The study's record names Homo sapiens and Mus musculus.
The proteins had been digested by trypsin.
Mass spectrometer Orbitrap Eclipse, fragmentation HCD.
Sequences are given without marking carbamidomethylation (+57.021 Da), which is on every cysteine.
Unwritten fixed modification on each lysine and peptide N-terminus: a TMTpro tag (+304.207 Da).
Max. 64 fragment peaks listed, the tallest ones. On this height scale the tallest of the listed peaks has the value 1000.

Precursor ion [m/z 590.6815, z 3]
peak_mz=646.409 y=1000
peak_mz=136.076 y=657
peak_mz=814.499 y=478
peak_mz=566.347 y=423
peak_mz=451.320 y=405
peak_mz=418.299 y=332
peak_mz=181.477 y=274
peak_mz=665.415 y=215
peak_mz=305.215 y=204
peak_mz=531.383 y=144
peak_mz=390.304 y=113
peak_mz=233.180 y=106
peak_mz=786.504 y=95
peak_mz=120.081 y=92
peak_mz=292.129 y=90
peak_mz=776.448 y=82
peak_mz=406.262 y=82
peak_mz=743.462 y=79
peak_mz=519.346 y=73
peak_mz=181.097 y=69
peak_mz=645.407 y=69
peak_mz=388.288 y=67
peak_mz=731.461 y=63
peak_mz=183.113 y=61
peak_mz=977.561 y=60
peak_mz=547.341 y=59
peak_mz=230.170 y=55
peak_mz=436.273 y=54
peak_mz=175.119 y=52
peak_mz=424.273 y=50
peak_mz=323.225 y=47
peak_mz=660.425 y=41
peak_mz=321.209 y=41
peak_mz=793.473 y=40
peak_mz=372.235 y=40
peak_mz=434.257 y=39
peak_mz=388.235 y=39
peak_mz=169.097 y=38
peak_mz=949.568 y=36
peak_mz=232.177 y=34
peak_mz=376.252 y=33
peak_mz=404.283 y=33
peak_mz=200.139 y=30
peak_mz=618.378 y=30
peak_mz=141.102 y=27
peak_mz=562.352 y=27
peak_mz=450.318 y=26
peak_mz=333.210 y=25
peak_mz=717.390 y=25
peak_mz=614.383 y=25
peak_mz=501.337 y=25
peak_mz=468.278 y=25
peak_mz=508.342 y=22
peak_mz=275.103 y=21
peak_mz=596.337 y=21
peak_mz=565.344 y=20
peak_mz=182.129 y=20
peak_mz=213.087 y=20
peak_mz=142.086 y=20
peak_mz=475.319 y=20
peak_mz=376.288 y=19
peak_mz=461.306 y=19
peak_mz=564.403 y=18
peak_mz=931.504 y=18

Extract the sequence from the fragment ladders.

The precursor at m/z 590.6815 with charge 3+ has a neutral mass of 1769.023 Da.

y series, reading in from the C-terminus, initial value water plus a proton (19.018):
y1 451.320: +432.302 = K(+304.21)
y2 566.347: +115.027 = D
y3 665.415: +99.068 = V
y4 793.473: +128.058 = Q
From the last y ion up to MH+: 976.56 = a gap that this step does not resolve

The b-ion series, read from the N-terminus, with a start of 1.007 (one proton):
b1 418.299: +417.292 = L/I with the terminal +304.21
b2 531.383: +113.084 = L/I
b3 646.409: +115.026 = D
b4 743.462: +97.053 = P
b5 814.499: +71.037 = A
b6 977.561: +163.062 = Y

Peptide matched to the spectrum: ILDPAYQVDK, computed mass 1769.022 Da. Note that the steps do not separate L from I.

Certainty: very high, 99%
Interpreted peaks:
451.320	y1
566.347	y2
665.415	y3
333.210	y3²⁺
793.473	y4
418.299	b1
531.383	b2
646.409	b3
743.462	b4
814.499	b5
977.561	b6
776.448	y4-NH3
388.235	y4-H2O²⁺
390.304	a1
786.504	a5
949.568	a6
141.102	int PA-CO
169.097	int PA
213.087	int DP
292.129	int YQ
136.076	Y immonium
305.215	whole tag